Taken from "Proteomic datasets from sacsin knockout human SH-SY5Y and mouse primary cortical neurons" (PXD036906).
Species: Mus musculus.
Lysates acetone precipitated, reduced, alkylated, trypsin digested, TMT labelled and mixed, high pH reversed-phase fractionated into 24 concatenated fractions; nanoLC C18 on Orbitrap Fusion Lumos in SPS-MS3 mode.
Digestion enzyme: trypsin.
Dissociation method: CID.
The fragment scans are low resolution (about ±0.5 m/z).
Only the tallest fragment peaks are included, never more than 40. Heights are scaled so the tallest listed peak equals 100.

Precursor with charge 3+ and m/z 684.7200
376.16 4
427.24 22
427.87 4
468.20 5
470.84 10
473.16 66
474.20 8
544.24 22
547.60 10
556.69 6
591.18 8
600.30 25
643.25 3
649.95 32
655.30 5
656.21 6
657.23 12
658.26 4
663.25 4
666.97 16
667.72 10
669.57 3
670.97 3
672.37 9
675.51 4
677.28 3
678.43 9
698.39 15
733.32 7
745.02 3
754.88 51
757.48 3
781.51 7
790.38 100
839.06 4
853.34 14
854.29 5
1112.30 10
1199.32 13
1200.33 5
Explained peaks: y1 +K[+229.1629] at 376.16, y2 +P at 473.16, y3 +A at 544.24, y4 +I at 657.23, y6 +PV at 853.34, y6^2 at 427.24, y7^2 +S at 470.84, b8 at 1112.30, b8^2 at 556.69, b9 +S at 1199.32, b9^2 at 600.30, b11^2 +PV at 698.39, b12^2 +I at 754.88, b13^2 +A at 790.38, b8-H2O^2 at 547.60, precursor-H2O^3 at 678.43, y2+i at 474.20, y4+i at 658.26, y6+i at 854.29, b9+i at 1200.33
Assignment: [+229.1629]-SFDFEGSLSPVIAPK[+229.1629], probable, 90%
Chemical formula: C90[13C]8H152N18[15N]2O27; Mass error: +1.8 ppm; Matched intensity: 75%; Bonds covered: 6 of 14; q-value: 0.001; Taxon: Mus musculus; Order taken from the database: S1-L8, P10-V11